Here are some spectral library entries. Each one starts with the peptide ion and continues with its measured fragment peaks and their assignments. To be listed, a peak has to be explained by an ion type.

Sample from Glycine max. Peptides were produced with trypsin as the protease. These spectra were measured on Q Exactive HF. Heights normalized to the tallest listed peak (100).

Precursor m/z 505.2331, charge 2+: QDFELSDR
84.0449 45 E-H2O immonium
86.0969 100 L/I immonium
101.0713 53 a1
102.0553 21 E immonium
120.0808 97 F immonium
175.1187 53 y1
226.0818 23 b2-H2O
227.0657 9 b2-NH3
277.1182 13 internal FE
377.1770 30 y3
490.2599 42 y4
496.2253 12 parent-H2O(2+)
601.2924 12 y5-H2O
619.3041 20 y5
766.3710 25 y6
Estimated confidence: 99%

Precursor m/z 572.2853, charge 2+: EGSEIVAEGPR
84.0449 18 E-H2O immonium
86.0969 37 L/I immonium
102.0554 32 a1
159.0760 7 a2
169.0606 13 b2-H2O
175.1187 15 y1
187.0711 13 b2
189.0869 15 internal SE-CO
199.0712 21 internal SE-H2O
217.0816 31 internal SE
243.1350 5 internal EI
255.1452 8 y2-NH3
256.0924 19 b3-H2O
272.1711 9 y2
274.1024 10 b3
312.1649 11 y3-NH3
329.1926 48 y3
385.1348 33 b4-H2O
403.1453 10 b4
458.2348 19 y4
498.2193 8 b5-H2O
529.2722 76 y5
628.3400 100 y6
741.4233 36 y7
870.4666 12 y8
957.4996 5 y9
Estimated confidence: 99%